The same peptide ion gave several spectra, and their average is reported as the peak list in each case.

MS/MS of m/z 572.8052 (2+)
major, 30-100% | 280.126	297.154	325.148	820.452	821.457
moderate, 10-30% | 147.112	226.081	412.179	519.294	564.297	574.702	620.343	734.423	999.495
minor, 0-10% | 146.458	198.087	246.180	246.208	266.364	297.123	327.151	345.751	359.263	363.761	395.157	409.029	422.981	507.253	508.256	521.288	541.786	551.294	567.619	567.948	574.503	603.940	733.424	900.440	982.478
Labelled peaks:
147.112  y1
198.087  a2
226.081  b2
246.180  y2
297.154  a3
325.148  b3
359.263  y3
395.157  b4-NH3
412.179  b4
507.253  b5-H2O
519.294  y4
620.343  y5
733.424  y6
820.452  y7
Best candidate: N[-17.0265]QVSLTC[+57.0215]LVK - moderate, 80%; NQ[-17.0265]VSLTC[+57.0215]LVK - very low, 15%

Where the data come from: Fragmentation | HCD.